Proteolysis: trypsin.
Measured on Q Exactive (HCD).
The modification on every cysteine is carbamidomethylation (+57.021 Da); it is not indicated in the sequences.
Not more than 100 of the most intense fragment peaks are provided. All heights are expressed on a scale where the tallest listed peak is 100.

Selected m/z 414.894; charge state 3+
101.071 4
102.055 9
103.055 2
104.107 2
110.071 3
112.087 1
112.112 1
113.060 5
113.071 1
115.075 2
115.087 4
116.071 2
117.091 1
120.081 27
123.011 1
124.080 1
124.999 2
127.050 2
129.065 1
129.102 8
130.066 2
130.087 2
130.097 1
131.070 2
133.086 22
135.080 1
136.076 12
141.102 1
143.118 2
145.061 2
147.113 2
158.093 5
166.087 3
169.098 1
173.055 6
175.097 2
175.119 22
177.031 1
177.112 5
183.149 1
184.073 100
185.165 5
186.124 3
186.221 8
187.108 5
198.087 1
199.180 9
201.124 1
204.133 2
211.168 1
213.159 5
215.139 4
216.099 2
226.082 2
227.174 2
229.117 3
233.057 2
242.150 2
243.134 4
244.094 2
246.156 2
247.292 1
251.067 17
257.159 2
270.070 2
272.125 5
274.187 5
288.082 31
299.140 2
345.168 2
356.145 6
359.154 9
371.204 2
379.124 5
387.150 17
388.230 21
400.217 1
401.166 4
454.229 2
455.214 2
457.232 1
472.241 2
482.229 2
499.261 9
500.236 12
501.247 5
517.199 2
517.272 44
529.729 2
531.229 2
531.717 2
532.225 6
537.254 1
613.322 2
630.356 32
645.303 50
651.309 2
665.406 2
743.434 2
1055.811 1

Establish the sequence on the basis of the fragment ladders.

Precursor neutral mass is 1241.660 Da (m/z 414.894, charge state 3+).

The y ladder begins at 19.018 (water plus a proton) and is read from the C-terminus:
y1 175.119: +156.101 = R
y2 274.187: +99.068 = V
y3 388.230: +114.043 = N
y4 517.272: +129.042 = E
y5 630.356: +113.084 = L/I
y6 743.434: +113.078 = L/I
What remains between the final y ion and the whole peptide (MH+)? 499.23 = an unassigned stretch

b series, N-terminal end first, starting from the mass of a proton (1.007):
b2 173.055: +172.048 = possibly D + G (order not shown)
b3 288.082: +115.027 = D
b4 387.150: +99.068 = V
b5 500.236: +113.086 = L/I
b6 613.322: +113.086 = L/I

Together the steps give (172.048 Da)DVLLLENVR, with each open stretch written as its mass. Any L could be I.

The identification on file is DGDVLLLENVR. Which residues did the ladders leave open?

172.048 = DG (calculated 172.048)
Whole peptide: calculated 1241.662 Da, measured 1241.660.

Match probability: 0.99
Annotation: y4 = 517.272; y5 = 630.356; b3 = 288.082; y1 = 175.119; y3 = 388.230; b4 = 387.150; b5 = 500.236; y4-H2O = 499.261; a4 = 359.154; E immonium = 102.055; b2 = 173.055; internal-GDV = 272.125; y2 = 274.187; y1-NH3 = 158.093; a5 = 472.241; y3-NH3 = 371.204; b6 = 613.322; a2 = 145.061; y2-NH3 = 257.159; b3-H2O = 270.070; y6 = 743.434; b5-H2O = 482.229; R-NH3 immonium = 112.087